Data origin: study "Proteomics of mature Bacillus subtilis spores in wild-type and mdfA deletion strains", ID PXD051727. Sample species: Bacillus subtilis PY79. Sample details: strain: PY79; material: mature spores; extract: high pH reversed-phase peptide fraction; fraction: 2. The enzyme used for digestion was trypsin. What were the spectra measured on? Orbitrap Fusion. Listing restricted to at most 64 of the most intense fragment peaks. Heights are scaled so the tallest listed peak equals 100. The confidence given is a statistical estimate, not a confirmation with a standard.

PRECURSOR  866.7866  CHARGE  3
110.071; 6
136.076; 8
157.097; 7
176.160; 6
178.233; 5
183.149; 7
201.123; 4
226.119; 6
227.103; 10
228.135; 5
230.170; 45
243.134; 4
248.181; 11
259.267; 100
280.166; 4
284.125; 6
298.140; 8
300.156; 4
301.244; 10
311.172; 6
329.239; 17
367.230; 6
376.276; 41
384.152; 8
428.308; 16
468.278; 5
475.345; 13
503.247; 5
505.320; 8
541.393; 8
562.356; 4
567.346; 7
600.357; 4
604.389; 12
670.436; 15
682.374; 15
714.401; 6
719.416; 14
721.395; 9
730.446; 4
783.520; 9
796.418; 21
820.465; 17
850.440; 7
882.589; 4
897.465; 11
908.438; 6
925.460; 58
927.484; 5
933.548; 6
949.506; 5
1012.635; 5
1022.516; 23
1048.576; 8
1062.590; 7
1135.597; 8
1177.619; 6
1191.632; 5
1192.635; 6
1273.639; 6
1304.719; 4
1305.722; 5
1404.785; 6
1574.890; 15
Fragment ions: 376.276 -> y1 +K[TMT6plex]; 475.345 -> y2 +V; 604.389 -> y3 +E; 719.416 -> y4 +D; 820.465 -> y5 +T; 933.548 -> y6 +L; 1048.576 -> y7 +D; 1177.619 -> y8 +E; 367.230 -> b1 +[TMT6plex]-H; 468.278 -> b2 +T; 567.346 -> b3 +V; 110.071 -> immonium H; 230.170 -> intact tag
Interpretation: [TMT6plex]-HTVNNEPLSSLEDLTDEVK[TMT6plex]
Estimated confidence: 90%
PTMs: a TMT 6/10/11-plex tag on the N-terminus and a TMT 6/10/11-plex tag on K19
Molecular formula: C106[13C]8H186N26[15N]2O40
Explained intensity: 25%
Bond coverage: 11 of 18
Neutral mass: 2597.338 Da
Residues the ladder does not order: N4-L11
Probable co-eluting peptide: [TMT6plex]-VVIELVESEEK[TMT6plex] (2+, m/z 866.51): 428.308 -> b2; 505.320 -> y2; 541.393 -> b3; 670.436 -> b4; 721.395 -> y4; 783.520 -> b5; 850.440 -> y5; 882.589 -> b6; 949.506 -> y6; 1062.590 -> y7; 1191.632 -> y8; 1304.719 -> y9